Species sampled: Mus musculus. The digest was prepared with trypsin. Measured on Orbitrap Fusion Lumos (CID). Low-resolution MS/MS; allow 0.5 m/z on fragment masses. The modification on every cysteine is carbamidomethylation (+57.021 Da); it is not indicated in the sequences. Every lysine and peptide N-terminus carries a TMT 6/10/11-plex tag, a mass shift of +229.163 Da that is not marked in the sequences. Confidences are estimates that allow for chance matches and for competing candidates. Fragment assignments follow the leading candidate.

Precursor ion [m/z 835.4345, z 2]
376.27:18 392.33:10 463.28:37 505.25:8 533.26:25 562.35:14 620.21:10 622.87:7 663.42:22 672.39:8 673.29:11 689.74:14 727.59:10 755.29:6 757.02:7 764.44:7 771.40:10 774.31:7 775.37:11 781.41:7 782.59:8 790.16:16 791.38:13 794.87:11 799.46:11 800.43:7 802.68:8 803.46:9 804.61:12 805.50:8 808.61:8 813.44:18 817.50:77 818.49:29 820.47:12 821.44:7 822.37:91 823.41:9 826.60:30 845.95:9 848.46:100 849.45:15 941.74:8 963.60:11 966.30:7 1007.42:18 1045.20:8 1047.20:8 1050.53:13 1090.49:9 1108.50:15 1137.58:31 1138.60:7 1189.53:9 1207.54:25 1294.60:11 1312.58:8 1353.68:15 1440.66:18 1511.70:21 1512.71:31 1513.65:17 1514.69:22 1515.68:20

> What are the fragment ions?
463.28 [y2], 562.35 [y3], 663.42 [y4], 848.46 [y6], 963.60 [y7], 1050.53 [y8], 1137.58 [y9], 1353.68 [y11], 533.26 [b3], 620.21 [b4], 822.37 [b6], 1007.42 [b8], 1108.50 [b9], 1207.54 [b10], 1294.60 [b11], 774.31 [y5-NH3], 1090.49 [b9-H2O], 1189.53 [b10-H2O], 505.25 [a3], 376.27 [y1 or a2], 826.60 [precursor-H2O 2+], 823.41 [b6 iso1], 849.45 [y6 iso1], 1138.60 [y9 iso1]

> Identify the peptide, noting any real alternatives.
SSESSDGQTVSK (0.99)

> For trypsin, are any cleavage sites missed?
It has none.

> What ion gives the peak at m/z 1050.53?
Peak m/z 1050.53 -> y8: the last 8 residues (SDGQTVSK), charge 1+.